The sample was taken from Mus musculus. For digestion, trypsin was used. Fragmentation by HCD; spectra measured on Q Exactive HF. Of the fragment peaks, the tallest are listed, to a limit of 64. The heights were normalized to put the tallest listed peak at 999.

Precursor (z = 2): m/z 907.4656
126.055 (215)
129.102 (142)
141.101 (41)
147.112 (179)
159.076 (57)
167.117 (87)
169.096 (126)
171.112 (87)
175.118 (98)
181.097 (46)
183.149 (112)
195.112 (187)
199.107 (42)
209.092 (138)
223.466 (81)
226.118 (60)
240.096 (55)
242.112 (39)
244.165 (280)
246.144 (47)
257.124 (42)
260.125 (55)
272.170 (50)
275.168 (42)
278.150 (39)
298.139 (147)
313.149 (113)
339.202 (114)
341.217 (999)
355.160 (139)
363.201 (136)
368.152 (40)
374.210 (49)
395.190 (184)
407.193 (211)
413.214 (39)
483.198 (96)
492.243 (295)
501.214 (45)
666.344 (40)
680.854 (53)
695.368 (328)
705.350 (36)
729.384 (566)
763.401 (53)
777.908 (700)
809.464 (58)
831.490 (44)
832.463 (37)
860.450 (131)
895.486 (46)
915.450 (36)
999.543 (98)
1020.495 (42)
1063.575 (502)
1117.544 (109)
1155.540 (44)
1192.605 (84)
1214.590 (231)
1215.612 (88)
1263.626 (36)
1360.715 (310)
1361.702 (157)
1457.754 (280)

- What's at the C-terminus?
  K, lysine.

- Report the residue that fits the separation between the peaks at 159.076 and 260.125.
  The gap amounts to 101.049; the matching residue is threonine (T) at residue mass 101.048.

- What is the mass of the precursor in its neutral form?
  That works out to 1812.917 Da: (m/z − 1.00728) × 2.

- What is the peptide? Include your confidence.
  SATPPPAEPASLPQEPPK
Posterior probability: 0.99
Other contenders: nothing close

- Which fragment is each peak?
  129.102: y1-H2O, 141.101: int(PA-CO), 147.112: y1, 159.076: b2, 167.117: int(PP-CO), 169.096: int(PA), 171.112: int(TP-CO), 181.097: int(TP-H2O), 195.112: int(PP), 199.107: int(TP), 226.118: int(PQ), 242.112: b3-H2O, 244.165: y2, 260.125: b3, 298.139: int(PAE), 339.202: int(LPQ), 341.217: y3, 355.160: int(PQE), 363.201: int(PPPA), 395.190: int(PPAE), 492.243: int(PPPAE), 680.854: y13++, 695.368: y6, 729.384: y14++, 777.908: y15++, 895.486: y8, 1063.575: y10, 1192.605: y11, 1360.715: y13, 1457.754: y14

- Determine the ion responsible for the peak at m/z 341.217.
  The ion observed at m/z 341.217 is y3. It represents the last 3 residues (PPK), charge 1+.

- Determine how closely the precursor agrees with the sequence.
  Theory gives m/z 907.4702; the error is then -5.0 ppm.

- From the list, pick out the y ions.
  y1, y2, y3, y6, y8, y10, y11, y13, y14 and y15.